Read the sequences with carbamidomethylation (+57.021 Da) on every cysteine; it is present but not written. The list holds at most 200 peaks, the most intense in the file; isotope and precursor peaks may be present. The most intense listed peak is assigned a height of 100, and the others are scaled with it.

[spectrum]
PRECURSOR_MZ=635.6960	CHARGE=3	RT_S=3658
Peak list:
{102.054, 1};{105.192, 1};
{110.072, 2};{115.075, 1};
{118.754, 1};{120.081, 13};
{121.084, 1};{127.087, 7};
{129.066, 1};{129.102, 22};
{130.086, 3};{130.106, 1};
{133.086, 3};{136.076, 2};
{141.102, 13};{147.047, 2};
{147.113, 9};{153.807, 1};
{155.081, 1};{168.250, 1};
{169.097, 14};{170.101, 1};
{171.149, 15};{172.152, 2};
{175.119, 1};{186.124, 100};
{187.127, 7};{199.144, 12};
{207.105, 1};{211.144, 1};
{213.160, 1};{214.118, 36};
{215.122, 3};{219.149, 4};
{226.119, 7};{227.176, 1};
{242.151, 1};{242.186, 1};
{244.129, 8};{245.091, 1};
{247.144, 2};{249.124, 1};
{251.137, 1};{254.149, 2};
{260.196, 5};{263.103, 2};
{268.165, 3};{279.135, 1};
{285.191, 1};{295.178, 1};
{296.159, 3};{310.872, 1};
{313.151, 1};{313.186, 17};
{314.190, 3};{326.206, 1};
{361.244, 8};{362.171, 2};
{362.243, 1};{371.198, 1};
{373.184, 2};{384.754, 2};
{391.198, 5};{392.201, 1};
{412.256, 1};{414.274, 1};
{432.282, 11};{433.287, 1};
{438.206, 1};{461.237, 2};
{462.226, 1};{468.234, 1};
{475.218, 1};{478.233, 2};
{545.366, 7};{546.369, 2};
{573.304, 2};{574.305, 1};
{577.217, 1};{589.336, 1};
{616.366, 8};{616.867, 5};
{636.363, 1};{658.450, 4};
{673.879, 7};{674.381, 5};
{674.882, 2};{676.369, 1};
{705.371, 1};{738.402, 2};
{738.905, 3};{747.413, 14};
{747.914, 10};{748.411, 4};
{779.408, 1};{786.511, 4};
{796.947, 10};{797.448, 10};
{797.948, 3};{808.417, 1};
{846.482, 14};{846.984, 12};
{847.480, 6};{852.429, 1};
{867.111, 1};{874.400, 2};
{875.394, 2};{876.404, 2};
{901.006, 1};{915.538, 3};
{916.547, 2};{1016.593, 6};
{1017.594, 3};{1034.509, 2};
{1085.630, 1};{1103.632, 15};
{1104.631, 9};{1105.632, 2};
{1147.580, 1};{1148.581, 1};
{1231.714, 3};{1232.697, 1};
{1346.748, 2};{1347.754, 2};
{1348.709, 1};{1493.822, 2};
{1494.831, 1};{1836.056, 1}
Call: NVVVFDKSTEQILATLK
Estimated probability: 99%
Formula: C86H145N21O27; Matched intensity: 81%; Bond coverage: 15 of 16; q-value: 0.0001; From protein: Pre-mRNA-processing factor 19 (Prpf19, Q99KP6); Protein positions: 245-261; Stretches of unproven order: N1-V2
Ions assigned: imm. E (102.05) | imm. F (120.08) | imm. F 13C (121.08) | y1-18 (129.10) | y1-17 (130.09) | y1-18 13C (130.11) | y1 (147.11) | VV-28 internal (171.15) | VV-28 internal 13C (172.15) | a2 (186.12) | a2 13C (187.13) | VV internal (199.14) | b2 (214.12) | b2 13C (215.12) | VF-28 internal (219.15) | IL internal (227.18) | QI internal (242.15) | y2-18 (242.19) | DK internal (244.13) | VF internal (247.14) | y2 (260.20) | FD internal (263.10) | a3 (285.19) | b3-18 (295.18) | b3-17 (296.16) | b3 (313.19) | b3 13C (314.19) | y3 (361.24) | VFD internal (362.17) | y7-18(2+) (384.75) | FDK internal (391.20) | FDK internal 13C (392.20) | b4 (412.26) | y4-18 (414.27) | y4 (432.28) | y4 13C (433.29) | VVFD internal (461.24) | y5 (545.37) | y5 13C (546.37) | y11(2+) (616.37) | y11(2+) 13C (616.87) | y6 (658.45) | y12(2+) (673.88) | y12(2+) 13C (674.38) | y12(2+) 13C2 (674.88) | y13-18(2+) (738.40) | y13-17(2+) (738.91) | y13(2+) (747.41) | y13(2+) 13C (747.91) | y13(2+) 13C2 (748.41) | y7 (786.51) | y14(2+) (796.95) | y14(2+) 13C (797.45) | y14(2+) 13C2 (797.95) | y15(2+) (846.48) | y15(2+) 13C (846.98) | y15(2+) 13C2 (847.48) | y8 (915.54) | y8 13C (916.55) | y9 (1016.59) | y9 13C (1017.59) | y10-18 (1085.63) | y10 (1103.63) | y10 13C (1104.63) | y10 13C2 (1105.63) | y11 (1231.71) | y12 (1346.75) | y12 13C (1347.75) | y13 (1493.82) | y13 13C (1494.83)

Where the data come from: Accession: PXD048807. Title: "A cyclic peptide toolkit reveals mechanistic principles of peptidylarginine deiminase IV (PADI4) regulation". The biological source of the sample is Mus musculus. Conditions of this sample: strain: E14 mouse embryonic stem cells; material: cell lysate; genotype: stable expression of human PADI4; extract: cyclic peptide pull-down. Digest: trypsin. The fragmentation method was HCD, and the measurements were made on Q Exactive.